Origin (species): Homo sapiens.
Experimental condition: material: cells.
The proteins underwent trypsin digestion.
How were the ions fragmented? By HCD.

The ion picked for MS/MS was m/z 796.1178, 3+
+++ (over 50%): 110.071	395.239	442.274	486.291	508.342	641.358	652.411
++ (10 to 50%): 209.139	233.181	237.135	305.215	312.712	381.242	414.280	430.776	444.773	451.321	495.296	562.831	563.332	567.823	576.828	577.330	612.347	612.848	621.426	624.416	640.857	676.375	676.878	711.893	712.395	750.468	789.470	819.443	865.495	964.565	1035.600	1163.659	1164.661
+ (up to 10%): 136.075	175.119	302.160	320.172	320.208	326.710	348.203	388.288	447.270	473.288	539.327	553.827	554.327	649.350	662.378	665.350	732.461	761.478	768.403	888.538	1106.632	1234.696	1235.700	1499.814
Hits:
1. (tmtpro)-HPLHVTYAGAAVDELGK(tmtpro) [almost certain]
Protein: Phosphatidylethanolamine-binding protein 1 (PEBP1, P30086)
Organism: Homo sapiens
Specificity: one end was not made by the enzyme
Order taken from the database: none
Identified fragments: 110.071 -> H immonium; 136.075 -> Y immonium; 209.139 -> internal HV-CO; 237.135 -> internal HV; 305.215 -> cleaved tag; 326.710 -> b3²⁺; 348.203 -> internal PLH; 395.239 -> b4²⁺; 414.280 -> a1; 442.274 -> b1; 444.773 -> b5²⁺; 447.270 -> internal PLHV; 451.321 -> y1; 486.291 -> b6-H2O²⁺; 495.296 -> b6²⁺; 508.342 -> y2; 539.327 -> b2; 553.827 -> y8²⁺; 567.823 -> b7-H2O²⁺; 576.828 -> b7²⁺; 577.330 -> b7²⁺ iso1; 612.347 -> b8²⁺; 612.848 -> b8²⁺ iso1; 621.426 -> y3; 624.416 -> a3; 640.857 -> b9²⁺; 641.358 -> b9²⁺ iso1; 652.411 -> b3; 676.375 -> b10²⁺; 711.893 -> b11²⁺; 712.395 -> b11²⁺ iso1; 732.461 -> y4-H2O; 750.468 -> y4; 761.478 -> a4; 789.470 -> b4; 865.495 -> y5; 888.538 -> b5; 964.565 -> y6; 1035.600 -> y7; 1106.632 -> y8; 1163.659 -> y9; 1164.661 -> y9 iso1; 1234.696 -> y10; 1235.700 -> y10 iso1